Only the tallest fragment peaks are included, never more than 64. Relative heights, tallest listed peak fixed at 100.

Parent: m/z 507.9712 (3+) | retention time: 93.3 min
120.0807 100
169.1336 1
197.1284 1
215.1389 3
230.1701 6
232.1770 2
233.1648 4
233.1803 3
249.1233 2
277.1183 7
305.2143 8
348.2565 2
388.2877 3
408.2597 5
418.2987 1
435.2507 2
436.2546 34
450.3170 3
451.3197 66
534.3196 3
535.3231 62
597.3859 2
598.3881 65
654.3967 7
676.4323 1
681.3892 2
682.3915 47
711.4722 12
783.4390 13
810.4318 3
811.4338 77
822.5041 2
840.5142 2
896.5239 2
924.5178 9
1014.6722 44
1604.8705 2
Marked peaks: 120.0807 [imm. F]; 249.1233 [int(FE-CO)]; 277.1183 [int(FE)]; 305.2143 [intact tag]; 408.2597 [a1]; 436.2546 [b1]; 451.3197 [y1]; 535.3231 [b2]; 598.3881 [y2]; 654.3967 [a3]; 682.3915 [b3]; 711.4722 [y3]; 783.4390 [a4]; 811.4338 [b4]; 822.5041 [y4-H2O]; 840.5142 [y4]; 896.5239 [a5]; 924.5178 [b5]
Shortlist: {"(tmtpro)-MVFELFK(tmtpro)": 0.99}
Modified residues: a TMTpro tag on the N-terminus and a TMTpro tag on K7; Calculated mass: 1520.8922 Da; Matched intensity: 85%; Bond coverage: 6 of 6; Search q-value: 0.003; Protein: [Pyruvate dehydrogenase (acetyl-transferring)] kinase isozyme 1, mitochondrial (Pdk1, Q63065); Protein's organism: Rattus norvegicus; Neutral mass: 1520.892 Da

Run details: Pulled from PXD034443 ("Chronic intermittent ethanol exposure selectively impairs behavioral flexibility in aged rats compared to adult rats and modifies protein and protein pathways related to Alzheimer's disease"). The sample was obtained from Rattus norvegicus. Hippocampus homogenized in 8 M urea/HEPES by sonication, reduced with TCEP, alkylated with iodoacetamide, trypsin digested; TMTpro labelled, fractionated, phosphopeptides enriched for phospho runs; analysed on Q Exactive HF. Sample details: material: hippocampus; time: young adult (8 weeks old at start); tmt mix: ethanol gavage and water gavage rats; fraction: 22. The protease used was trypsin. Which instrument? Q Exactive HF.